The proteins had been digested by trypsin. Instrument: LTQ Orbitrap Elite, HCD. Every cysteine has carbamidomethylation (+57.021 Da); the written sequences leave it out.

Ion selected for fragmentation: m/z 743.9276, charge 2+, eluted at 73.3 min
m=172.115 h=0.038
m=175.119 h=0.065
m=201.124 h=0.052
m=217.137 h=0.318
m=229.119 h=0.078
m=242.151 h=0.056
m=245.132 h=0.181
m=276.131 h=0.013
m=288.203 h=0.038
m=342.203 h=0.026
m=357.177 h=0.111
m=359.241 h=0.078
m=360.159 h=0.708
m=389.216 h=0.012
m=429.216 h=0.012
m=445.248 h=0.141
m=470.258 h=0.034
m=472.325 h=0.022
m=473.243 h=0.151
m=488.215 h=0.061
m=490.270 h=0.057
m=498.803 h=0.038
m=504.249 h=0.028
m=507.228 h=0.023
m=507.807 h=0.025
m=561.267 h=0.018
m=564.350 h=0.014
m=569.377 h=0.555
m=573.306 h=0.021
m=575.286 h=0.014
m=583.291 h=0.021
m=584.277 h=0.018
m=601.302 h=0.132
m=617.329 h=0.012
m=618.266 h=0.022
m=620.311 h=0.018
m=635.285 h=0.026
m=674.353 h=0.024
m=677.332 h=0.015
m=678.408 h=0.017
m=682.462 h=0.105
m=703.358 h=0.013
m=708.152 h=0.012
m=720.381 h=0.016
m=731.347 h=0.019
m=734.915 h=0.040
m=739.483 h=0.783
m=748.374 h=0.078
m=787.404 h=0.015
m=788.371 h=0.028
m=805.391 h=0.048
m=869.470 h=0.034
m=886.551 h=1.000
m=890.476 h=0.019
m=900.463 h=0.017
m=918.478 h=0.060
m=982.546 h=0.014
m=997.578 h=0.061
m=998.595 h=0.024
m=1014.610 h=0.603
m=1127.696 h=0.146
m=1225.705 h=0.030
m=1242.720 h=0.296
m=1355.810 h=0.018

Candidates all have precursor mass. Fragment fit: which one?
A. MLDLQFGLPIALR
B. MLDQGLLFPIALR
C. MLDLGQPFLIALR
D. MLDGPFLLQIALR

A
Ion types: b and y; matched: 22 for A, 14 for B, 14 for C and 11 for D.

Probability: 0.99
Identified fragments: 175.119 is y1, 201.124 is int(LD-CO), 217.137 is a2, 229.119 is int(LD), 242.151 is int(LQ), 245.132 is b2, 288.203 is y2, 342.203 is int(LDL), 357.177 is int(DLQ), 359.241 is y3, 360.159 is b3, 389.216 is int(LQF), 445.248 is a4, 470.258 is int(LDLQ), 472.325 is y4, 473.243 is b4, 504.249 is int(DLQF), 507.807 is y9²⁺, 564.350 is y10²⁺, 569.377 is y5, 573.306 is a5, 583.291 is b5-H2O, 584.277 is b5-NH3, 601.302 is b5, 678.408 is y12²⁺, 682.462 is y6, 731.347 is b6-NH3, 734.915 is precursor-H2O²⁺, 739.483 is y7, 748.374 is b6, 788.371 is b7-NH3, 805.391 is b7, 886.551 is y8, 890.476 is a8, 900.463 is b8-H2O, 918.478 is b8, 997.578 is y9-NH3, 1014.610 is y9, 1127.696 is y10, 1225.705 is y11-NH3, 1242.720 is y11, 1355.810 is y12